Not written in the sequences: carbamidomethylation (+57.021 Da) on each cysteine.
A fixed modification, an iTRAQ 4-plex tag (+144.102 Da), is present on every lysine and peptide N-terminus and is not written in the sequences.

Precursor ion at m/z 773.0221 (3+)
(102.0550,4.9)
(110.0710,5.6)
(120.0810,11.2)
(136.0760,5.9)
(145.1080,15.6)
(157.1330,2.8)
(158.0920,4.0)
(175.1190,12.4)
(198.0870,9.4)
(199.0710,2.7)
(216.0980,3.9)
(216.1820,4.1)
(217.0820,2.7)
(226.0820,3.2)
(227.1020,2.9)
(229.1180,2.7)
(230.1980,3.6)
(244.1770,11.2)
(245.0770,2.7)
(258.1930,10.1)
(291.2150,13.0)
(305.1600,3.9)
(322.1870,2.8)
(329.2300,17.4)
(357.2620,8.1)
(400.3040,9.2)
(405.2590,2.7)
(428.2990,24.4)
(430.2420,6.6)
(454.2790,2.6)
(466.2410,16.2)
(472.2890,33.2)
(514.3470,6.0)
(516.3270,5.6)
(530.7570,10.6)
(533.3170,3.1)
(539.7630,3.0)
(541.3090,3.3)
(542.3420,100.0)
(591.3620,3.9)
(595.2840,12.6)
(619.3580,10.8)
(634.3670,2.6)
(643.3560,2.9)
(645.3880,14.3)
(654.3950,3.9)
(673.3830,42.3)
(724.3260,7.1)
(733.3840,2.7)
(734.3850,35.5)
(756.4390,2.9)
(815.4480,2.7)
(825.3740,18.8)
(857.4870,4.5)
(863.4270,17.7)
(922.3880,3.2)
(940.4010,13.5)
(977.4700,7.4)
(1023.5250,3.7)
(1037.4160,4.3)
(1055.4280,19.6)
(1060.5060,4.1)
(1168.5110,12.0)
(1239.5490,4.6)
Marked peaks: 734.3850 -> b5, 472.2890 -> b3, 1055.4280 -> y9, 825.3740 -> y7, 863.4270 -> b6, 466.2410 -> y4, 145.1080 -> tag ion, 940.4010 -> y8, 595.2840 -> y5, 175.1190 -> y1, 1168.5110 -> y10, 244.1770 -> b1, 120.0810 -> Imm-F, 619.3580 -> b4, 198.0870 -> int NT-H2O, 357.2620 -> b2, 977.4700 -> b7, 724.3260 -> y6, 102.0550 -> Imm-E, 1239.5490 -> y11, 1037.4160 -> y9-H2O, 1060.5060 -> b8-H2O, 216.1820 -> a1, 158.0920 -> y1-NH3, 216.0980 -> int NT, 305.1600 -> y2-NH3, 591.3620 -> a4, 922.3880 -> y8-H2O, 322.1870 -> y2, 229.1180 -> int ID, 245.0770 -> int DE, 217.0820 -> int DT, 199.0710 -> int DT-H2O, 454.2790 -> b3-H2O
Best hit: VIDFDENTALDDTEEGSFR
Probability: 99%
Precursor mass error: -3.1 ppm; Intensity explained: 51%; From protein: Reticulocalbin-2 (Rcn2, Q8BP92); Location: 133-151; Stretches of unproven order: G16-S17

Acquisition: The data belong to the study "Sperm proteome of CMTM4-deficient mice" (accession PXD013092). Sample from Mus musculus. Sample details: material: sperm; itraq mix: Cmtm4 knockout and wild type. For digestion, trypsin was used. Instrument for these spectra: Q Exactive.